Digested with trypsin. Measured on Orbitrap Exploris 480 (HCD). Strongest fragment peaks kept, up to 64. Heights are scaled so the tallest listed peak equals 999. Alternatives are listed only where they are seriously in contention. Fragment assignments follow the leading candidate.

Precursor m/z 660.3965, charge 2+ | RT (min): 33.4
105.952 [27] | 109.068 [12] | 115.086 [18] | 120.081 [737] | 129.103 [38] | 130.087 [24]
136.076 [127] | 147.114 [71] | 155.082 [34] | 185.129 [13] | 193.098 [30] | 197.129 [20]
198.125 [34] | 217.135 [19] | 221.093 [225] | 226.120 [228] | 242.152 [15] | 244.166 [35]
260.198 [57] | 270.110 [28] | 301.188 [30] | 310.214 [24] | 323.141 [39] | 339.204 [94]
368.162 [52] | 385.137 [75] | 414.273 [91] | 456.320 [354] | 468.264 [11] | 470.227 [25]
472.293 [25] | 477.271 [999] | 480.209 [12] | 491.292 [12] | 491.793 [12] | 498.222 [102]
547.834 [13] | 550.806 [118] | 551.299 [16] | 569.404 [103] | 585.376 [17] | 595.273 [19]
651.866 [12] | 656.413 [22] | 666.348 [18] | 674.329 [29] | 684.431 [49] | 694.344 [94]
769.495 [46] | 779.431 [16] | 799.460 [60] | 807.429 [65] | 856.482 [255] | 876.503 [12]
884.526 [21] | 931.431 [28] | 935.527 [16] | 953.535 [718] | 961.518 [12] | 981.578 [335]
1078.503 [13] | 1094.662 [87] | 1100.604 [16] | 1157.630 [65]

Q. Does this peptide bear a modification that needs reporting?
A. No.

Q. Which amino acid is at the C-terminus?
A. Arginine (R).

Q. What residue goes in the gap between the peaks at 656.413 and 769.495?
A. A difference of 113.082 is observed; it matches leucine or isoleucine (L/I), residue mass 113.084.

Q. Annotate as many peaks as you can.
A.
m/z 472.293: y4
m/z 585.376: y5 +L
m/z 656.413: y6 +A
m/z 769.495: y7 +L
m/z 884.526: y8 +D
m/z 981.578: y9 +P
m/z 491.292: y9++
m/z 1094.662: y10 +L
m/z 547.834: y10++
m/z 226.120: b2 +PQ
m/z 339.204: b3 +L
m/z 198.125: a2
m/z 491.793: y9++ isotope

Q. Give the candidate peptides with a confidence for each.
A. PQLPDLALPVTR - fairly confident, 90%
Further peaks fit a co-eluting peptide: YGFPGDDIPVIK, charge 2, m/z 660.85; its peaks: y1 147.114, b2 221.093, y2 260.198, b3 368.162, y4 456.320, y5 569.404, y6 684.431, y7 799.460, y8 856.482, y9 953.535, y10 1100.604, y11 1157.630